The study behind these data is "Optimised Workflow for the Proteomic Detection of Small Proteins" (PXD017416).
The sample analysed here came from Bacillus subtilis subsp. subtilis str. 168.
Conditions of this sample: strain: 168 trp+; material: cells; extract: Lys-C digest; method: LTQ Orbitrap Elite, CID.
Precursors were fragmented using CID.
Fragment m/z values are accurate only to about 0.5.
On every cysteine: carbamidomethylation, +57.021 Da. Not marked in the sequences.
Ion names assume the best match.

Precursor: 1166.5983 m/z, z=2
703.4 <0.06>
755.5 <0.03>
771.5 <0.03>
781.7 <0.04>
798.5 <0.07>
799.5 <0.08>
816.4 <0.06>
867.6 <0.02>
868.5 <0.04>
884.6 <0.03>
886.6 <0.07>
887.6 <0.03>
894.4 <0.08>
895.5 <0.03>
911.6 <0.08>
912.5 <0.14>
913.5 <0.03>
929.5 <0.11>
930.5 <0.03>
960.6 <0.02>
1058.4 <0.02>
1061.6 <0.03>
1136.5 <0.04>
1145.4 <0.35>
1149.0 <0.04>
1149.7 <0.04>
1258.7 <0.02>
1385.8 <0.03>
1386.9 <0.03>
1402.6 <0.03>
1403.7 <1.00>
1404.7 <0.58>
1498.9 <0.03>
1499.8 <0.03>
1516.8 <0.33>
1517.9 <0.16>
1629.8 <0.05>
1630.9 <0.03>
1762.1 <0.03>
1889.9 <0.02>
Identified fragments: 1403.7 y14, 1404.7 y14 isotope, 1516.8 y15, 1517.9 y15 isotope, 912.5 b8-NH3, 929.5 b8, 799.5 b7-NH3, 911.6 b8-H2O, 886.6 y9-NH3, 798.5 b7-H2O, 816.4 b7, 887.6 y9-NH3 isotope, 913.5 b8-NH3 isotope, 1061.6 y11, 1386.9 y14-H2O isotope, 1385.8 y14-H2O, 1498.9 y15-H2O, 930.5 b8 isotope, 960.6 y10, 1889.9 y18
Top hit: [Carbamyl]-LTGKEMILPMNTGAEAVESAVK
Probability: 25%
Could also be: LTGK[Carbamyl]EMILPMNTGAEAVESAVK, probability 10%
Localization is not certain.